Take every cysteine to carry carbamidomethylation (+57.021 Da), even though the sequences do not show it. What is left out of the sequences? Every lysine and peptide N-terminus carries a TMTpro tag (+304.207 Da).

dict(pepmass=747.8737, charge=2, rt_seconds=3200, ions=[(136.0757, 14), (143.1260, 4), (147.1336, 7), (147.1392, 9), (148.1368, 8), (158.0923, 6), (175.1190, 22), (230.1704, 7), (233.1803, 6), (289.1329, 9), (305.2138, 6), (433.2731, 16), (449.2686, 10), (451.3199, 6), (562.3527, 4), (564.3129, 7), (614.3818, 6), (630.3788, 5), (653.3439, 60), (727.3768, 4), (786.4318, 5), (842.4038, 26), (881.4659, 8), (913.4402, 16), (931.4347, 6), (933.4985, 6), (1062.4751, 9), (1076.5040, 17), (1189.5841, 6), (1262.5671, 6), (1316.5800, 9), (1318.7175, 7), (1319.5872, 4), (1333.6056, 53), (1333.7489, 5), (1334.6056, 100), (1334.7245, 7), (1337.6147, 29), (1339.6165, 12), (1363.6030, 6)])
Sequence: QMYDAYIMR (confidence 0.99)
Modified residues: only the fixed ones
Theoretical neutral mass: 1493.7331 Da
Bond coverage: 8 of 8
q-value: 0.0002
Order not fixed by the main ion series: none
Explained peaks:
Y immonium	136.0757
y1-NH3	158.0923
y1	175.1190
y2-NH3	289.1329
cleaved tag	305.2138
b1	433.2731
b2	564.3129
y5	653.3439
b3	727.3768
b4	842.4038
b5	913.4402
y7	931.4347
y8	1062.4751
b6	1076.5040
b7	1189.5841

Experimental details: Origin (species): Mus musculus. Recorded for this sample: extract: streptavidin-enriched biotinylated proteins; fraction: fraction 6. The digesting enzyme was trypsin. The fragmentation method was HCD.